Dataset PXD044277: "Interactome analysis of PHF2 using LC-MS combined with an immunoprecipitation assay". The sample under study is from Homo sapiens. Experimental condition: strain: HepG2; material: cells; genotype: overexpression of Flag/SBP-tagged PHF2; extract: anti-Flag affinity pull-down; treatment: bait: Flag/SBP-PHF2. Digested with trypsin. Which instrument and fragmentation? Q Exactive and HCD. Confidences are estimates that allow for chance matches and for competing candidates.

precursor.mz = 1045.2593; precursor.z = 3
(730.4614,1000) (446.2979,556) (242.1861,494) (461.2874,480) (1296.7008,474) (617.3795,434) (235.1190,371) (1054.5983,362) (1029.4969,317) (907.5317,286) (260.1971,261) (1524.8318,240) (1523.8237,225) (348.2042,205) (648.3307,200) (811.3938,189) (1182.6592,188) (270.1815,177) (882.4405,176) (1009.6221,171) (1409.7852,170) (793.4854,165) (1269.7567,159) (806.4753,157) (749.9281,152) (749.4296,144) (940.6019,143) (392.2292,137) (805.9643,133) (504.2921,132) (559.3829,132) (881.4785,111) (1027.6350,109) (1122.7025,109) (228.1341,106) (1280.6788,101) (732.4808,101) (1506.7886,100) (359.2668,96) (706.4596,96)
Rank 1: (+57.02)-VLPHLIPLSIENNLNLNQFNSFISVIK
Conf.: 65%
Lower-ranked matches: VLPH(+57.02)LIPLSIENNLNLNQFNSFISVIK 5%; anything else 30%
Too few site-determining ions to place the modification firmly.
Marked peaks (best match):
(730.4614,1000) [b6] (446.2979,556) [y4] (242.1861,494) [a2] (461.2874,480) [int. LPHL] (1296.7008,474) [y11] (617.3795,434) [b5] (235.1190,371) [int. PH] (1054.5983,362) [y9] (1029.4969,317) [?] (907.5317,286) [y8] (260.1971,261) [y2] (1524.8318,240) [y13 13C] (1523.8237,225) [y13] (348.2042,205) [int. LPH] (648.3307,200) [?] (811.3938,189) [?] (1182.6592,188) [y10] (270.1815,177) [b2] (882.4405,176) [?] (1009.6221,171) [b9-H2O] (1409.7852,170) [y12] (793.4854,165) [y7] (1269.7567,159) [b11] (806.4753,157) [?] (749.9281,152) [b13++ 13C] (749.4296,144) [b13++] (940.6019,143) [b8] (392.2292,137) [?] (805.9643,133) [b14++] (504.2921,132) [b4] (559.3829,132) [y5] (881.4785,111) [?] (1027.6350,109) [b9] (1122.7025,109) [b10-H2O] (228.1341,106) [int. NL] (1280.6788,101) [?] (732.4808,101) [?] (1506.7886,100) [y13-NH3] (359.2668,96) [y3] (706.4596,96) [y6]